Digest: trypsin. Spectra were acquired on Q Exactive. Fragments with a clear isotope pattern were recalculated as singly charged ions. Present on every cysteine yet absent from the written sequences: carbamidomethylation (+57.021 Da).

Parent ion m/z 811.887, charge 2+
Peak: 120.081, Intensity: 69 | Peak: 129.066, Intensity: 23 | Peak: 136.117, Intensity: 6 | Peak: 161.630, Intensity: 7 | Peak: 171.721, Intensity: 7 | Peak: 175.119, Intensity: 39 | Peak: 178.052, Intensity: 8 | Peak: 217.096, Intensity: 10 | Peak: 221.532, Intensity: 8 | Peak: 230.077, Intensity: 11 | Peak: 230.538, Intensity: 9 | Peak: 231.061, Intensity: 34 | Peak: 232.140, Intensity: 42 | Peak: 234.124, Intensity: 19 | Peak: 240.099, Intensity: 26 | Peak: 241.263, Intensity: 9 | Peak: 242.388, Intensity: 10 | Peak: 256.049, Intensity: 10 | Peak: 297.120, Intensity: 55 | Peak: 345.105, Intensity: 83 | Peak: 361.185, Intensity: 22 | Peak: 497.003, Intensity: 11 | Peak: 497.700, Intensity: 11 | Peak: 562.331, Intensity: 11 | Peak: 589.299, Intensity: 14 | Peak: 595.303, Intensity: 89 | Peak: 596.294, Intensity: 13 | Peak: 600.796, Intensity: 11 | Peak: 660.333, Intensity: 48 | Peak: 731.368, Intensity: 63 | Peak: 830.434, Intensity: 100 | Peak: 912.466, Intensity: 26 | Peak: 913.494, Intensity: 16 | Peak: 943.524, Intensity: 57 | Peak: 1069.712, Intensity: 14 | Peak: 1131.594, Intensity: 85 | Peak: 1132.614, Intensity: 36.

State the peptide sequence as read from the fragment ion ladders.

A neutral mass of 1621.759 Da follows from the precursor at m/z 811.887 with charge 2+.

y series read C-terminus first; origin at water plus a proton (19.018):
y1 175.119: +156.101 = R
y2 232.140: +57.021 = G
y3 361.185: +129.045 = E
y5 589.299: +228.114 = maybe D + L/I, or E + V; order not shown
y6 660.333: +71.034 = A
y7 731.368: +71.035 = A
y8 830.434: +99.066 = V
y9 943.524: +113.090 = L/I
y11 1131.594: +188.070 = maybe G + M, or S + T; order not shown
Difference between MH+ and the last y ion: 491.17 = an unread stretch

b series, read from the N-terminus, beginning at a proton (1.007):
b2 231.061: +230.054 = a gap consistent with D + D
b3 345.105: +114.044 = N

Given the precursor mass, the b ion at 345.105 and the y ion at 1131.594 break bonds that are 147.07 apart: F

Result: <230.054>NF<188.070>LVAA<228.114>EGR, incomplete where a mass is shown. I and L are not distinguished.

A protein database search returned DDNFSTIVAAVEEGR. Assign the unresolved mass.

230.054 Da is DD, whose residues add up to 230.054.
188.070 Da is ST, whose residues add up to 188.080.
228.114 Da is VE, whose residues add up to 228.111.
Its calculated mass is 1621.758 Da, and the precursor gives 1621.759.

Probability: 0.99
Peak assignments:
ion	m/z
y1 +R	175.119
y2 +G	232.140
y3 +E	361.185
y5 +VE	589.299
y6 +A	660.333
y7 +A	731.368
y8 +V	830.434
y9 +I	943.524
y11 +ST	1131.594
b2 +DD	231.061
b3 +N	345.105
int. DN	230.077
immonium F	120.081